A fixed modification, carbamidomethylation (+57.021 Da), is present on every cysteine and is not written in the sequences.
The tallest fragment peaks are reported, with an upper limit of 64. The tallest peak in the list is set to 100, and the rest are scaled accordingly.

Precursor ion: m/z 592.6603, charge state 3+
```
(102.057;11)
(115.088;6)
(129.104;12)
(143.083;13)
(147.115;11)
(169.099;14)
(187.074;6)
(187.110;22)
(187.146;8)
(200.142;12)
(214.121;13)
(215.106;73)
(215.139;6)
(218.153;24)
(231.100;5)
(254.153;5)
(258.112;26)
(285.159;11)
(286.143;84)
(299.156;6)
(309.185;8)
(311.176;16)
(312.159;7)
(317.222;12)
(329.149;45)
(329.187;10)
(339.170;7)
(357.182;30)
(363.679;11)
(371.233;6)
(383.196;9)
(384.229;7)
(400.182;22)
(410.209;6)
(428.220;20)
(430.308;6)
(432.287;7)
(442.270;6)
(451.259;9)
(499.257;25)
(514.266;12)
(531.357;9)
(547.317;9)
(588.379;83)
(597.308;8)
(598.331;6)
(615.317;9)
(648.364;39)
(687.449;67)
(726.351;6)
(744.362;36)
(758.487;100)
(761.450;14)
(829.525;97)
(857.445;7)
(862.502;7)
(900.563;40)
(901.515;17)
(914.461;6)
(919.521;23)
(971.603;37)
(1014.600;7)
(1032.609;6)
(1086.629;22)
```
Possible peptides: {"KDAAQTEIGTITDTIAK": 0.99}
Error: +15.6 ppm; Explained intensity: 28%; Bond coverage: 11 of 16; From protein: NlpC/P60 family protein (RAK27_08895, A0AAW9JQM7); Position in protein: 47-63
Fragment ions: 102.057 immonium E; 129.104 y1-H2O; 147.115 y1; 200.142 y2-H2O; 218.153 y2; 258.112 int DAA; 299.156 b6-H2O++; 363.679 b7-H2O++; 432.287 y4; 451.259 y9-H2O++; 499.257 b10-H2O++; 514.266 b5; 547.317 y5; 597.308 b6-H2O; 615.317 b6; 648.364 y6; 726.351 b7-H2O; 744.362 b7; 761.450 y7; 857.445 b8; 862.502 y8; 901.515 y9-H2O; 914.461 b9; 919.521 y9; 1014.600 y10-H2O; 1032.609 y10
Further peaks fit a co-eluting peptide: VDAAAAVGTLVAK, charge 2, m/z 593.35; its peaks: 215.106 b2; 286.143 b3; 317.222 y3; 357.182 b4; 428.220 b5; 430.308 y4; 531.357 y5; 588.379 y6; 598.331 b7; 687.449 y7; 758.487 y8; 829.525 y9; 900.563 y10; 971.603 y11; 1086.629 y12

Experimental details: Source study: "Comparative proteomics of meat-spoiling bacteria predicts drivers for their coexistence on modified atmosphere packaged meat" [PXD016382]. Sample details: material: bacterial cells; medium: meat simulation medium; time: exponential growth phase. Digestion of the proteins employed trypsin. The measurements used Q Exactive HF-X as the mass spectrometer and HCD for fragmentation.